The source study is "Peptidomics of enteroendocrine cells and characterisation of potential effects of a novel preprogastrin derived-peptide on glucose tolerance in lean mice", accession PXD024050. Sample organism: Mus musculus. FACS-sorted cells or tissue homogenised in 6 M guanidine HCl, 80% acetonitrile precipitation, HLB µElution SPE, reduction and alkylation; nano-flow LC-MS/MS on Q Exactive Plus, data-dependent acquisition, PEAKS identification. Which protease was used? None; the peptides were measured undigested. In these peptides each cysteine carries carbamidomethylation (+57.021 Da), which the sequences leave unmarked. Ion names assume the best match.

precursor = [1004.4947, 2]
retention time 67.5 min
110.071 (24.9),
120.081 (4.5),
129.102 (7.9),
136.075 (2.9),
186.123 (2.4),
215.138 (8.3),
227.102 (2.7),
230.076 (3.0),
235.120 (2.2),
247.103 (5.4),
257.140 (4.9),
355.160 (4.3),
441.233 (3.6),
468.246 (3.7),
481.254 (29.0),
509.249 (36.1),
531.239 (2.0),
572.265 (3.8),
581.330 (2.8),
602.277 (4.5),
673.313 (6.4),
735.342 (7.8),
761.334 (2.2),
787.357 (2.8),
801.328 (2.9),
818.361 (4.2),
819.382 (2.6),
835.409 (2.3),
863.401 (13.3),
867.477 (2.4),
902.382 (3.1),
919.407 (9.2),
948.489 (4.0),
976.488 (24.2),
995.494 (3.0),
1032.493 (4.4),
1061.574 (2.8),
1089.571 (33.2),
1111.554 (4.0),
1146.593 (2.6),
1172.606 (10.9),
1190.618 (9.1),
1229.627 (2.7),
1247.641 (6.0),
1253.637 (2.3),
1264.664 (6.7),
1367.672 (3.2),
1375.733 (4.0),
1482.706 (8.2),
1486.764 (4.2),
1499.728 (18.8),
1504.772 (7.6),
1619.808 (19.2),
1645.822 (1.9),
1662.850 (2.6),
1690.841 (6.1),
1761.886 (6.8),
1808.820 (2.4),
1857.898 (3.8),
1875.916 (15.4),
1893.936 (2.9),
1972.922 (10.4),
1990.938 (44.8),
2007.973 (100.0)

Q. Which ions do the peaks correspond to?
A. 247.10 [y2 +NN], 761.33 [y7], 818.36 [y8 +G], 919.41 [y9 +T], 1032.49 [y10 +I], 1499.73 [y14], 509.25 [b4], 735.34 [b6 +PE], 863.40 [b7 +Q], 976.49 [b8 +L], 1089.57 [b9 +I], 1190.62 [b10 +T], 1247.64 [b11 +G], 1375.73 [b12 +K], 1504.77 [b13 +E], 1619.81 [b14 +D], 1690.84 [b15 +A], 1761.89 [b16 +A], 1875.92 [b17 +N], 230.08 [y2-NH3], 801.33 [y8-NH3], 902.38 [y9-NH3], 1482.71 [y14-NH3], 1172.61 [b10-H2O], 1229.63 [b11-H2O], 1486.76 [b13-H2O], 1857.90 [b17-H2O], 481.25 [a4], 835.41 [a7], 948.49 [a8], 1061.57 [a9], 1662.85 [a15], 2007.97 [prec], 186.12 [internal-GK], 215.14 [internal-IT], 227.10 [internal-PE], 235.12 [internal-HP], 355.16 [internal-PEQ], 468.25 [internal-PEQL], 581.33 [internal-PEQLI], 110.07 [H immonium], 120.08 [F immonium]

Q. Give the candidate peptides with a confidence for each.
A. (-17.03)-QLFHPEQLITGKEDAANN, 0.99

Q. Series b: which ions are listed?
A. b4, b6, b7, b8, b9, b10, b11, b12, b13, b14, b15, b16 and b17.

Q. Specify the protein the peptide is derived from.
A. Tubulin alpha-1A chain (Tuba1a, P68369), residues 85 to 102 (not unique: other genes encoding it, 6).